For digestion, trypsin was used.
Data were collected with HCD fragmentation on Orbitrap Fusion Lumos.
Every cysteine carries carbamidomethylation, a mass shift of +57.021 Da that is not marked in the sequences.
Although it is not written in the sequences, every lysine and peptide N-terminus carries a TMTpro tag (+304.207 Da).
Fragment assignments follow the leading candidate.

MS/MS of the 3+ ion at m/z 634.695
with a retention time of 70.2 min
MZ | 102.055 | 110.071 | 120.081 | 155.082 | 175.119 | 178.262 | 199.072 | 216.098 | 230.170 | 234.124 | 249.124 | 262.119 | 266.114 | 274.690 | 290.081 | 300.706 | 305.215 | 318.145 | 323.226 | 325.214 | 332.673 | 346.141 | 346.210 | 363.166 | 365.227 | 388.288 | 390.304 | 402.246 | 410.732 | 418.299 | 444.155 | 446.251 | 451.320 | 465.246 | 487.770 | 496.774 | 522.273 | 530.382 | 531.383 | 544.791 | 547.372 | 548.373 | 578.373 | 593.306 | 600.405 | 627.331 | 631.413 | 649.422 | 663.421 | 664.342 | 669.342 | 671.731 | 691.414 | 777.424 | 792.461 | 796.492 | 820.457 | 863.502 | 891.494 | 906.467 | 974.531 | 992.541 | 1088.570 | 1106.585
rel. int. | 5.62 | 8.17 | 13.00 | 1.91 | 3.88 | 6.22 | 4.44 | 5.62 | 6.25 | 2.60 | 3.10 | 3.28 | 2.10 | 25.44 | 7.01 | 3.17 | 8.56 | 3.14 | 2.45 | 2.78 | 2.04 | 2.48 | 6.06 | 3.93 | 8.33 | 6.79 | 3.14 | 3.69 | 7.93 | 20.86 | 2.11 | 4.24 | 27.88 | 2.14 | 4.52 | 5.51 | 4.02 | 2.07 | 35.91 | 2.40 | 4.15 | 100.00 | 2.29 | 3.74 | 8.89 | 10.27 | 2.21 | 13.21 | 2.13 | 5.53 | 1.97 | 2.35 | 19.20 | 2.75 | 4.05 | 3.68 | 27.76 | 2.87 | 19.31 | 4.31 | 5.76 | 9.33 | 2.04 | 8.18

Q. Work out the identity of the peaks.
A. 451.32: y1, 548.37: y2, 274.69: y2^2, 649.42: y3, 325.21: y3^2, 796.49: y4, 418.30: b1, 531.38: b2, 691.41: b3, 820.46: b4, 891.49: b5, 992.54: b6, 1106.59: b7, 631.41: y3-H2O, 974.53: b6-H2O, 1088.57: b7-H2O, 390.30: a1, 663.42: a3, 792.46: a4, 863.50: a5, 216.10: int. TN, 234.12: int. NF-CO, 249.12: int. FT, 262.12: int. NF, 290.08: int. CE, 363.17: int. TNF, 102.06: imm E, 120.08: imm F, 305.22: tag ion

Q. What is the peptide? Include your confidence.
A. LICEATNFTPK
P(correct): 0.99
Also possible: none close

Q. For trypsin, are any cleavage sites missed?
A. No, none.

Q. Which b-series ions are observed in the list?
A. b1, b2, b3, b4, b5, b6 and b7.

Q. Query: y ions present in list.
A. y1, y2, y3 and y4.